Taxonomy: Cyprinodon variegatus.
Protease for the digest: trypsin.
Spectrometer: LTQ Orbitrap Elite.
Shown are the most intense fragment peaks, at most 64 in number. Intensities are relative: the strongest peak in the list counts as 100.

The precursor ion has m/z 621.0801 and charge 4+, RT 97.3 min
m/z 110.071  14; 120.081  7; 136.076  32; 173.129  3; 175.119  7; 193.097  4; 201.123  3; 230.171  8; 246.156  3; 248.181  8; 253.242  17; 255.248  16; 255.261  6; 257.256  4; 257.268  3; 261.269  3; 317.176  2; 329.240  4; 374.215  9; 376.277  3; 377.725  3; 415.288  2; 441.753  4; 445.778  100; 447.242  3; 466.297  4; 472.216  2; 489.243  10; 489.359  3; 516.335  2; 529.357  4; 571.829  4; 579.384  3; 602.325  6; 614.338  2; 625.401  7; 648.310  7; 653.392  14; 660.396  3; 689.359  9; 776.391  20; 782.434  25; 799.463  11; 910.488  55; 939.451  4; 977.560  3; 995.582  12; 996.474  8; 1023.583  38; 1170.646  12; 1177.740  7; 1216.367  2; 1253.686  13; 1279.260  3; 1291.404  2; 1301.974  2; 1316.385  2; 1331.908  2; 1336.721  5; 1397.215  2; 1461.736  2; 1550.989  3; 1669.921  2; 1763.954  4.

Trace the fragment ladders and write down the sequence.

The 4+ precursor ion, m/z 621.0801, has neutral mass 2480.291 Da.

y series | from C-terminus | start H2O + H+ (19.018):
y1 175.119: +156.101 = R
y2 246.156: +71.037 = A
y3 374.215: +128.059 = Q
y4 489.243: +115.028 = D
y5 602.325: +113.082 = L/I
y6 689.359: +87.034 = S
y7 776.391: +87.032 = S
y8 939.451: +163.060 = Y
y9 996.474: +57.023 = G
Mass difference, last y ion to MH+: 1484.82 = a gap, not read here

Start at 1.007 (a proton) and follow the b series from the N-terminus:
b2 415.288: +414.281 = a gap that may be G + K(+229.16) (this step gives no order)
b3 516.335: +101.047 = T
b4 653.392: +137.057 = H
b5 782.434: +129.042 = E
b6 910.488: +128.054 = Q
b7 1023.583: +113.095 = L/I
b8 1170.646: +147.063 = F

From b 1170.646, y 996.474 and the neutral mass: 315.19 = a gap, not read here

The steps fix [414.281 Da]THEQLF[315.19 Da]GYSSLDQAR, where a mass stands for residues that they leave open. L is written for L/I.

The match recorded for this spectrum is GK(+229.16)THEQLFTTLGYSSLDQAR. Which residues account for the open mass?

GK(+229.16) accounts for the 414.281 gap (calc. 414.279).
TTL accounts for the 315.19 gap (calc. 315.179).
Its calculated mass is 2480.286 Da, and the precursor gives 2480.291.

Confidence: confident
Assigned peaks: 110.071 [imm. H], 120.081 [imm. F], 136.076 [imm. Y], 173.129 [int(SL-CO)], 175.119 [y1], 201.123 [int(SL)], 230.171 [whole tag], 246.156 [y2], 374.215 [y3], 415.288 [b2], 447.242 [b6-NH3++], 472.216 [y4-NH3], 489.243 [y4], 516.335 [b3], 602.325 [y5], 625.401 [a4], 653.392 [b4], 689.359 [y6], 776.391 [y7], 782.434 [b5], 910.488 [b6], 939.451 [y8], 995.582 [a7], 996.474 [y9], 1023.583 [b7], 1170.646 [b8], 1253.686 [b9-H2O]